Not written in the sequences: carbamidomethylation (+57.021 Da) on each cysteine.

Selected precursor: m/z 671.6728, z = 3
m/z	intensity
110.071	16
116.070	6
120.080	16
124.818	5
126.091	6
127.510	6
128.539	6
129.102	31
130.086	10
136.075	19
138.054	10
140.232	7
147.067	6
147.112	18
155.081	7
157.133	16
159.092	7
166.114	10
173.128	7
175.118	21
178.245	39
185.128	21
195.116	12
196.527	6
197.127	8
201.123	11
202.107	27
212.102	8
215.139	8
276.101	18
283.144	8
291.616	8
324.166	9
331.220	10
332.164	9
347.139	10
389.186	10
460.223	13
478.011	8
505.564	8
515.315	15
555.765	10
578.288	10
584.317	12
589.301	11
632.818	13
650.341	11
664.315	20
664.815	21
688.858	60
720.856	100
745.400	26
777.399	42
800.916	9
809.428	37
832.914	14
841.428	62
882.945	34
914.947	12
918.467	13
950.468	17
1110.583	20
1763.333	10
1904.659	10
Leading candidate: LAM[Oxidation]QIIQM[Oxidation]AGMYLGERR, more likely than not, 65% / LAM[Oxidation]QIIQMAGM[Oxidation]YLGERR, less likely, 30%
Measured neutral mass: 2011.997 Da
Fragment assignments for the leading candidate:
136.075: imm. Y
157.133: a2
166.114: y2^2
175.118: y1
185.128: b2
276.101: M[Oxidation]AG internal
331.220: y2
332.164: b3
347.139: AM[Oxidation]Q internal
389.186: M[Oxidation]QI internal
460.223: b4
650.341: precursor-CH4SO^3
664.315: y11^2
664.815: y11^2+i
688.858: y12-CH4SO^2
720.856: y12^2
745.400: y13-CH4SO^2
777.399: y13^2
809.428: y14-CH4SO^2
832.914: y14-NH3^2
841.428: y14^2
882.945: y15-CH4SO^2
914.947: y15^2
918.467: y16-CH4SO^2
950.468: y16^2

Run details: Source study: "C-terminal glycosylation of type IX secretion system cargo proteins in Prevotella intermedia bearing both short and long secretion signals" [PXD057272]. organism=Prevotella intermedia ATCC 25611 = DSM 20706. Sample details: strain: ATCC 25611; medium: brain-heart infusion and tryptic soy broth with hemin, vitamin K and cysteine; time: 24 h growth. Peptides were produced with trypsin as the protease. The spectra come from Orbitrap Fusion Lumos, and fragmentation was by HCD.